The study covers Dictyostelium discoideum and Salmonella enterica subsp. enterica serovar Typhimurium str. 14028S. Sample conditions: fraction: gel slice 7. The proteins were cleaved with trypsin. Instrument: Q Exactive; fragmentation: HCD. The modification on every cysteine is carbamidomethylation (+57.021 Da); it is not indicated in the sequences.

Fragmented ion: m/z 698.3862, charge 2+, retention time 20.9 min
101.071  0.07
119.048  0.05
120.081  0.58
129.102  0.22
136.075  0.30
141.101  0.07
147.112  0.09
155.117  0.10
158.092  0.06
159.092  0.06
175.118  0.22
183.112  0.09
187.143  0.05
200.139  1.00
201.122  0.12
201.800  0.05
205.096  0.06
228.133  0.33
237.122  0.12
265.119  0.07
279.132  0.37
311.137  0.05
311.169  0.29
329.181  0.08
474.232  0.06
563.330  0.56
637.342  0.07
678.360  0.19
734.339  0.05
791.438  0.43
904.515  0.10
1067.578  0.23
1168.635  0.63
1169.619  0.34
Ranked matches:
  NITYLIDFGLAR: near certain
Modified residues: none
Elemental formula: C65H102N16O18
Precursor error: +1.5 ppm
Protein: Probable serine/threonine-protein kinase DDB_G0292354 (DDB_G0292354, Q54DF7)
Observed mass: 1394.758 Da
Order not shown by the fragments: N1-I2, F8-A11
Peak identities:
m/z 175.118: y1
m/z 563.330: y5
m/z 678.360: y6
m/z 791.438: y7
m/z 904.515: y8
m/z 1067.578: y9
m/z 1168.635: y10
m/z 228.133: b2
m/z 329.181: b3
m/z 158.092: y1-NH3
m/z 311.169: b3-H2O
m/z 474.232: b4-H2O
m/z 200.139: a2
m/z 205.096: int(FG)
m/z 237.122: int(TY-CO)
m/z 265.119: int(TY)
m/z 120.081: imm. F
m/z 136.075: imm. Y